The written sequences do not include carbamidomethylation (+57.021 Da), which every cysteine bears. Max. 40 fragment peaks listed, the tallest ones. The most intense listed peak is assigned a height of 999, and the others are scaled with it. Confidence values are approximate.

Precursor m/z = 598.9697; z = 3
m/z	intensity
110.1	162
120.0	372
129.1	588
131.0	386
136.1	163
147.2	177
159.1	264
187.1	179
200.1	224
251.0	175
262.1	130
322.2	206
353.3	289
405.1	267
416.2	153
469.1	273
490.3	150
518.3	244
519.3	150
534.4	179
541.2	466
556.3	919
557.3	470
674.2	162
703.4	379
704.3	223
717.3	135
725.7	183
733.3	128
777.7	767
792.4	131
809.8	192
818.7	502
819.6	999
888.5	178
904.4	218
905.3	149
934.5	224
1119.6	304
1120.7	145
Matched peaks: 322.2 y2 +FR, 469.1 y3 +F, 556.3 y4 +S, 703.4 y5 +F, 904.4 y7 +SN, 1119.6 y10 +GSA, 818.7 y15++, 159.1 b2 +AS, 131.0 a2, 110.1 imm H, 120.0 imm F, 704.3 y5 isotope, 905.3 y7 isotope, 1120.7 y10 isotope
Peptide candidates:
1. ASPGLHLGSASNFSFFR - 0.99
Chemical formula: C82H119N23O23
Calculated mass: 1793.8849 Da
Share of listed intensity explained: 39%
Bond coverage: 7 of 16
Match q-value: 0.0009
Species: Homo sapiens
Precursor neutral mass: 1793.887 Da
Residues whose order the peaks leave open: A1-S2, P3-L7, G8-A10, S11-N12, F16-R17

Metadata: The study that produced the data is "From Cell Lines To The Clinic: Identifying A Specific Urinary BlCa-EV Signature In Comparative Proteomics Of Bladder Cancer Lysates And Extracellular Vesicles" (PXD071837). Sample source (organism): Homo sapiens. Digestion enzyme: trypsin. The spectra come from Orbitrap Eclipse, and fragmentation was by HCD. Fragments were measured at unit resolution, so match them within 0.5 m/z.